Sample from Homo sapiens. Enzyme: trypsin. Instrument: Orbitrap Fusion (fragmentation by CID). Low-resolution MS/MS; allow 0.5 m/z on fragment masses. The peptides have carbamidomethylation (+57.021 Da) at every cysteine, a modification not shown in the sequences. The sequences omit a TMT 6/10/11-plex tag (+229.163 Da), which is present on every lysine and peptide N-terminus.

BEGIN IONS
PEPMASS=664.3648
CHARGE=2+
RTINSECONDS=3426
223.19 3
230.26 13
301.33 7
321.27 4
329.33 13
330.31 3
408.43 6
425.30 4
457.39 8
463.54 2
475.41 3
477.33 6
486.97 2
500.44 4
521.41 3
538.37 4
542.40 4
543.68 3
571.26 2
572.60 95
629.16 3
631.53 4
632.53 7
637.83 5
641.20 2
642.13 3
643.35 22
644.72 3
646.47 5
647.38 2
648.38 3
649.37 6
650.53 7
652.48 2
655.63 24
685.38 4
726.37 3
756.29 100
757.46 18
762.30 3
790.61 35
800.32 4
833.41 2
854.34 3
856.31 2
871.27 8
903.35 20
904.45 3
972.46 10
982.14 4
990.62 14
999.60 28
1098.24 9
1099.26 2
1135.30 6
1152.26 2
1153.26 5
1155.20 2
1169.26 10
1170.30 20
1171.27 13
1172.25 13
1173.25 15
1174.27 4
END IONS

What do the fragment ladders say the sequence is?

The uncharged mass of the precursor at m/z 664.3648 (2+) is 1326.715 Da.

y-ion ladder, read starting at the C-terminus, from H2O plus a proton (19.018):
y? 425.30: +406.28 = a stretch that the mass alone does not identify
y? 538.37: +113.07 = L/I
y? 685.38: +147.01 = F
y? 756.29: +70.91 = A
y? 999.60: +243.31 = a gap consistent with D + Q, or E + N, or G + W, or R + S
Final y -> MH+: 328.12 = V with the terminal +229.16

b ladder, starting at 1.007 for a proton, read from the N-terminus:
b1 329.33: +328.32 = V with the terminal +229.16
b2 457.39: +128.06 = Q
b3 572.60: +115.21 = D
b4 643.35: +70.75 = A
b5 790.61: +147.26 = F
b6 903.35: +112.74 = L/I
b7 990.62: +87.27 = S
Step from the last b ion to MH+ less water: 319.09 = a gap consistent with R + Y

The steps fix VQDAFLS(319.09 Da), where a mass stands for residues that they leave open. I and L are not distinguished.

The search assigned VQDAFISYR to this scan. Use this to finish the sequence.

Gap 319.09 -> YR (319.164)
Calculated mass 1326.713 Da; observed 1326.715 Da.

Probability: 0.99
Annotation:
| m/z | ion |
|---|---|
| 756.29 | y(6) |
| 572.60 | b(3) |
| 790.61 | b(5) |
| 999.60 | y(8) |
| 655.63 | prec-H2O^2 |
| 643.35 | b(4) |
| 903.35 | b(6) |
| 757.46 | y(6) M+1 |
| 990.62 | b(7) |
| 329.33 | b(1) |
| 972.46 | b(7)-H2O |
| 457.39 | b(2) |
| 301.33 | a(1) |
| 425.30 | y(3) |
| 321.27 | y(2)-NH3 |
| 500.44 | y(8)^2 |
| 685.38 | y(5) |
| 538.37 | y(4) |
| 904.45 | b(6) M+1 |
| 521.41 | y(4)-NH3 |